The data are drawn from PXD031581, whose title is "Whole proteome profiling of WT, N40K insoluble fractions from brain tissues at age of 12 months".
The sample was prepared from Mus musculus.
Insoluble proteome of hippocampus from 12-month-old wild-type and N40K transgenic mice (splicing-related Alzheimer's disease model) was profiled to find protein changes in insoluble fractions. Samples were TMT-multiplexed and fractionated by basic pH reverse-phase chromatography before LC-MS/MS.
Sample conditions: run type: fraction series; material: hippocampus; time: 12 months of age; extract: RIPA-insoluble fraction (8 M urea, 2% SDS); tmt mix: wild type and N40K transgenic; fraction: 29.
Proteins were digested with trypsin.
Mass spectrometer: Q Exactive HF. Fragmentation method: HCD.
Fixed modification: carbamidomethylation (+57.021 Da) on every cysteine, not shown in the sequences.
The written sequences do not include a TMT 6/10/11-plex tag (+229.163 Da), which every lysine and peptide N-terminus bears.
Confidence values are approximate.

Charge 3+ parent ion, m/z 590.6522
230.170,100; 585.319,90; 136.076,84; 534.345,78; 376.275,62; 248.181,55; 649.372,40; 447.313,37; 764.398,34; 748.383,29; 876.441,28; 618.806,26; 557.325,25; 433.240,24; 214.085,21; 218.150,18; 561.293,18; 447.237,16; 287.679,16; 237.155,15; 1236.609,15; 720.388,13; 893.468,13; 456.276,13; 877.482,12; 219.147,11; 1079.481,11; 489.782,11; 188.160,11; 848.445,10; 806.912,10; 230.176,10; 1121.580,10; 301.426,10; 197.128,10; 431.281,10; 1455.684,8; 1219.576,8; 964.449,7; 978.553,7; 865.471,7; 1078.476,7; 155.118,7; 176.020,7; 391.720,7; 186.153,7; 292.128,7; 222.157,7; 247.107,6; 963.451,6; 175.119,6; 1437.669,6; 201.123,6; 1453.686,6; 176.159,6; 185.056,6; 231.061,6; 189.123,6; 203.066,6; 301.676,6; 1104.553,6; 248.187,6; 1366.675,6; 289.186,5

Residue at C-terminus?
Lysine (K).

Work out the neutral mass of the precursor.
First m/z − 1.00728, then × 3: 1768.935 Da.

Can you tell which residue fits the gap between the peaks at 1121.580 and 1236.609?
The spacing of 115.029 matches aspartate (D), whose residue mass is 115.027.

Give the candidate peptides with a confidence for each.
SREYQLN[+0.9840]DSAK
Estimated probability: 99%

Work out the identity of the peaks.
136.08 -> imm Y; 185.06 -> DS-H2O internal; 203.07 -> DS internal; 230.17 -> whole tag; 231.06 -> N[+0.9840]D internal; 237.16 -> b2^2+; 292.13 -> YQ internal; 301.68 -> b3^2+; 376.28 -> y1; 447.24 -> b5^2+; 447.31 -> y2; 456.28 -> b2-NH3; 534.35 -> y3; 561.29 -> b7^2+; 585.32 -> b3-NH3; 618.81 -> b8^2+; 649.37 -> y4; 748.38 -> b4-NH3; 764.40 -> y5; 865.47 -> a5; 876.44 -> b5-NH3; 877.48 -> y6; 893.47 -> b5; 1104.55 -> b7-NH3; 1121.58 -> b7; 1219.58 -> b8-NH3; 1236.61 -> b8

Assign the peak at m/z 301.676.
mz=301.676; ion=b3^2+; description=the first 3 residues (SRE), charge 2+

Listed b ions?
b2, b3, b5, b7 and b8.